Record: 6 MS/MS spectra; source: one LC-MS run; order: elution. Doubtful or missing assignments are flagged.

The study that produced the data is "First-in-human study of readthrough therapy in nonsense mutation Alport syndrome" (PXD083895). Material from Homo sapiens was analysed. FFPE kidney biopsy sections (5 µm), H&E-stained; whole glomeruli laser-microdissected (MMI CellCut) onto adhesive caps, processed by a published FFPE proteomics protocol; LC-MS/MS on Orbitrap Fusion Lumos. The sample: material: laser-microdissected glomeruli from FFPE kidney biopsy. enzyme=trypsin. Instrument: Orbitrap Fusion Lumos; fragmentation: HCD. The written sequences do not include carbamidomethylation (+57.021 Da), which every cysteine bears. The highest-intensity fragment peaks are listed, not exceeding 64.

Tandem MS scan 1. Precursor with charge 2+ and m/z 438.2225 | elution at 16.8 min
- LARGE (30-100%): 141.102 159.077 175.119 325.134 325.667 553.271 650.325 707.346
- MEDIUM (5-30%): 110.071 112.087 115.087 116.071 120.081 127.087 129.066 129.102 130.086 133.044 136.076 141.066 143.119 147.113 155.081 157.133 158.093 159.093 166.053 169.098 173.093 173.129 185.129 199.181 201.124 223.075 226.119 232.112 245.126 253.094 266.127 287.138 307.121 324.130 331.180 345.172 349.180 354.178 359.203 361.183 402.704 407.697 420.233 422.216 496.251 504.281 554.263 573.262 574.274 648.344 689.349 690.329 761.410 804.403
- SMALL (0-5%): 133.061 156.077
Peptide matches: {"APGPGFSSR": "99%"}
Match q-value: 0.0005
From protein: Keratin, type II cytoskeletal 80 (KRT80, Q6KB66)
Protein positions: 36-44
Stretches of unproven order: none
Identified fragments: 175.119 = y1; 349.180 = y3; 496.251 = y4; 553.271 = y5; 650.325 = y6; 325.667 = y6²⁺; 707.346 = y7; 354.178 = y7²⁺; 804.403 = y8; 402.704 = y8²⁺; 169.098 = b2; 226.119 = b3; 158.093 = y1-NH3; 245.126 = y2-NH3; 690.329 = y7-NH3; 345.172 = y7-H2O²⁺; 141.102 = a2; 127.087 = int PG-CO; 155.081 = int PG; 112.087 = imm R-NH3; 120.081 = imm F

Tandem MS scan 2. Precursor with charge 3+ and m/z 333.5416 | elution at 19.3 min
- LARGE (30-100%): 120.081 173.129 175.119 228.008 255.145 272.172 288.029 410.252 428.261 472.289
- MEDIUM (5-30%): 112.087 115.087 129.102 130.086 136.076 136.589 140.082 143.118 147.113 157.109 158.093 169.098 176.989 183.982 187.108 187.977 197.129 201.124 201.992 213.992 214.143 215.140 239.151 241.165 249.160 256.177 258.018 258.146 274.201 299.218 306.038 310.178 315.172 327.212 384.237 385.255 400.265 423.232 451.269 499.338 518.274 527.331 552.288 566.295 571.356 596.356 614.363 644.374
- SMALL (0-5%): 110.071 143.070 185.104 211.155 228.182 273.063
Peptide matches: {"VRATVSLPR": "55%", "VRATSVLPR": "20%"}
Two adjacent residues could be the other way round.
Identified fragments (top candidate): 175.119 = y1; 272.172 = y2; 136.589 = y2²⁺; 385.255 = y3; 472.289 = y4; 571.356 = y5; 256.177 = b2; 327.212 = b3; 428.261 = b4; 527.331 = b5; 614.363 = b6; 157.109 = y1-H2O; 158.093 = y1-NH3; 255.145 = y2-NH3; 239.151 = b2-NH3; 120.081 = b2-NH3²⁺; 410.252 = b4-H2O; 596.356 = b6-H2O; 228.182 = a2; 299.218 = a3; 400.265 = a4; 499.338 = a5; 169.098 = int VS-H2O; 173.129 = int TV-CO; 187.108 = int VS; 201.124 = int TV; 112.087 = imm R-NH3

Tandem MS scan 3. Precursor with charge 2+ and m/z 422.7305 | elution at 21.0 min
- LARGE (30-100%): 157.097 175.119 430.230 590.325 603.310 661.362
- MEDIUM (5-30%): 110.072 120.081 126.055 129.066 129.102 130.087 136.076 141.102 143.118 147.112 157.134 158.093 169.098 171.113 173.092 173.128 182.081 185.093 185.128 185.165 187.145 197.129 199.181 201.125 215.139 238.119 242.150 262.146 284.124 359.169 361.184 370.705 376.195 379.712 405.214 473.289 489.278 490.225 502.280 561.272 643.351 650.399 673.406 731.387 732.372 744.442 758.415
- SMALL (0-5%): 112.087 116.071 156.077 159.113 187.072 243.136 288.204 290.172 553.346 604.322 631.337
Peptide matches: {"QLLEEGR": "80%"}
Identified fragments: 175.119 = y1; 361.184 = y3; 490.225 = y4; 603.310 = y5; 242.150 = b2; 158.093 = y1-NH3; 112.087 = imm R-NH3

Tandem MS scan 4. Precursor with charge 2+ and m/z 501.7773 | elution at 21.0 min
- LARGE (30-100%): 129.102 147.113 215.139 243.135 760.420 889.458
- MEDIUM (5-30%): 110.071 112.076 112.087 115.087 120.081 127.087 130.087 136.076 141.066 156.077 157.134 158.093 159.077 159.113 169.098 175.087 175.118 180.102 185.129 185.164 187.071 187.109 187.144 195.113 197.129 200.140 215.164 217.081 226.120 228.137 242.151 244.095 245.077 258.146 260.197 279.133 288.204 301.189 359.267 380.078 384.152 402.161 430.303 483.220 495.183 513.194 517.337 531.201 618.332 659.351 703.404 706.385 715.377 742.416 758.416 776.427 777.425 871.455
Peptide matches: {"LEGGESAVLK": "99%"}
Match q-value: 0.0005
From protein: Integrin alpha-8 (ITGA8, P53708)
Protein positions: 939-948
Stretches of unproven order: G4-E5
Identified fragments: 147.113 = y1; 260.197 = y2; 359.267 = y3; 430.303 = y4; 517.337 = y5; 703.404 = y7; 760.420 = y8; 889.458 = y9; 243.135 = b2; 129.102 = y1-H2O; 130.087 = y1-NH3; 742.416 = y8-H2O; 871.455 = y9-H2O; 215.139 = a2; 141.066 = int SA-H2O; 159.077 = int SA; 187.071 = int EG; 217.081 = int ES; 244.095 = int EGG; 258.146 = int SAV

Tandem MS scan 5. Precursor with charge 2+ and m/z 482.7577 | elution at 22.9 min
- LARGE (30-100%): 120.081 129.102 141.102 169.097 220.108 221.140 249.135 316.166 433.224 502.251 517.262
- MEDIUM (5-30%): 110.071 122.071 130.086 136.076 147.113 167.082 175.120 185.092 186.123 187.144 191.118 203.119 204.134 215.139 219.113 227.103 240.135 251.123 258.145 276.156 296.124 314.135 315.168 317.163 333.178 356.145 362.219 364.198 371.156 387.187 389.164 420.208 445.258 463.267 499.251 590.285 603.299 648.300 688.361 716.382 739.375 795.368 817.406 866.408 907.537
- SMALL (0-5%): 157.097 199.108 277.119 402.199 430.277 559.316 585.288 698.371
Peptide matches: {"KEGNELFK": "45%"}
Identified fragments: 147.113 = y1; 258.145 = b2; 315.168 = b3; 129.102 = y1-H2O; 130.086 = y1-NH3; 317.163 = y5-NH3²⁺; 240.135 = b2-H2O; 120.081 = imm F

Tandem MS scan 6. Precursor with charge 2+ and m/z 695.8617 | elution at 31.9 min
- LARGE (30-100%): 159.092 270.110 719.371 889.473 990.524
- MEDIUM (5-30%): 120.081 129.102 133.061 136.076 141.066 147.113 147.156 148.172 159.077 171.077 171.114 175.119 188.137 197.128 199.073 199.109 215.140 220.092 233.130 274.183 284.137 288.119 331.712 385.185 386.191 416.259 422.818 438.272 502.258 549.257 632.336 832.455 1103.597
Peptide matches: {"ASEITGLSSEGLAR": "99%"}
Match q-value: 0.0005
From protein: Three prime repair exonuclease 2 (TREX2, Q9BQ50)
Protein positions: 74-87
Stretches of unproven order: A1-S2, S9-E10, G11-A13
Identified fragments: 175.119 = y1; 416.259 = y4; 632.336 = y6; 719.371 = y7; 832.455 = y8; 889.473 = y9; 990.524 = y10; 1103.597 = y11; 159.077 = b2; 288.119 = b3; 502.258 = b5; 141.066 = b2-H2O; 270.110 = b3-H2O; 171.114 = int GL; 197.128 = int IT-H2O; 215.140 = int IT